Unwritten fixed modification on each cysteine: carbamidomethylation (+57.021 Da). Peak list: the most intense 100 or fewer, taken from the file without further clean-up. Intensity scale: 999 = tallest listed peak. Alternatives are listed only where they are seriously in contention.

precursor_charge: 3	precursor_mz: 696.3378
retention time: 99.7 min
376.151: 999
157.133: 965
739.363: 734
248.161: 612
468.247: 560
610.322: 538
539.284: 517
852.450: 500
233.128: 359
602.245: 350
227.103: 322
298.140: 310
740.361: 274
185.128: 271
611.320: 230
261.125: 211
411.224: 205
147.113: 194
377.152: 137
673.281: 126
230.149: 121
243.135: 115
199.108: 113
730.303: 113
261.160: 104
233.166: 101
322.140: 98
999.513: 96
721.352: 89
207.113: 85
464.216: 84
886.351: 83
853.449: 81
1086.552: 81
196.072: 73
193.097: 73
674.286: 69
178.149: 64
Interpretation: ALPYDPEAGSSFLEAAGYTK
Estimated confidence: 99%
Chemical formula: C95H139N21O32; Mass error: +1.0 ppm; Explained intensity: 94%; Bonds covered: 11 of 19; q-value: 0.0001; Precursor neutral mass: 2085.992 Da
Annotation: 147.113 (y1), 157.133 (a2), 185.128 (b2), 199.108 (int PE-CO), 227.103 (int PE), 230.149 (y2-H2O), 233.128 (int PY-CO), 233.166 (int FL-CO), 243.135 (int LE), 248.161 (y2), 261.125 (int PY), 261.160 (int FL), 298.140 (int PEA), 322.140 (int SSF), 376.151 (int PYD), 377.152 (int PYD isotope), 411.224 (y3), 468.247 (y4), 539.284 (y5), 602.245 (int PYDPE), 610.322 (y6), 611.320 (y6 isotope), 673.281 (int PYDPEA), 674.286 (int PYDPEA isotope), 721.352 (y7-H2O), 739.363 (y7), 740.361 (y7 isotope), 852.450 (y8), 853.449 (y8 isotope), 999.513 (y9), 1086.552 (y10)

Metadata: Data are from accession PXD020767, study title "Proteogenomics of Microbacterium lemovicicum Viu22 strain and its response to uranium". Organism(s): Microbacterium sp. LEw-1055. Recorded for this sample: strain: Viu22. Proteolytic enzyme: trypsin. Instrument = Q Exactive HF.